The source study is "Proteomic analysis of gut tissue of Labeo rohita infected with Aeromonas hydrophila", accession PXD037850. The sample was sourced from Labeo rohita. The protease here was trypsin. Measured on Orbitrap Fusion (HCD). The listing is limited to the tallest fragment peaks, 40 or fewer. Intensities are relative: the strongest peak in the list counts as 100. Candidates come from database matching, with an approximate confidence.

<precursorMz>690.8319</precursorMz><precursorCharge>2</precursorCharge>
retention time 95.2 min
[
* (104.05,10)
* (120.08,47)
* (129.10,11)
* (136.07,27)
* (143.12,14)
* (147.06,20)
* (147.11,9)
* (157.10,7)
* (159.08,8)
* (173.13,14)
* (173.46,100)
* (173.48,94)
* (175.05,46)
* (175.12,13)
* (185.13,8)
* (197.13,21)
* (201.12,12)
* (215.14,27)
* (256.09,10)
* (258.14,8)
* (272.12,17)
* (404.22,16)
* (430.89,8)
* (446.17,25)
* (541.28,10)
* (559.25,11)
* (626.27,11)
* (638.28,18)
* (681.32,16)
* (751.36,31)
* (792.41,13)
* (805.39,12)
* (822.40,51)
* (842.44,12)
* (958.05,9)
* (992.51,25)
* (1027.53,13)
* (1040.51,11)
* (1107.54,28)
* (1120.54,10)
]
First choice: [Carbamyl]-MVDGLAINDFSR 90%
Mods: carbamylation on the N-terminus; Elemental formula: C58H93N17O20S; Explained intensity: 42%; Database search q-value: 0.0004; Order not fixed by the main ion series: N8-S11
Annotated peaks: 175.12 is y1 +R; 638.28 is y5; 751.36 is y6 +I; 822.40 is y7 +A; 992.51 is y9 +GL; 1107.54 is y10 +D; 175.05 is b1 +[Carbamyl]-M; 446.17 is b4 +VDG; 559.25 is b5 +L; 805.39 is y7-NH3; 147.06 is a1; 272.12 is internal-VDG; 104.05 is immonium M; 120.08 is immonium F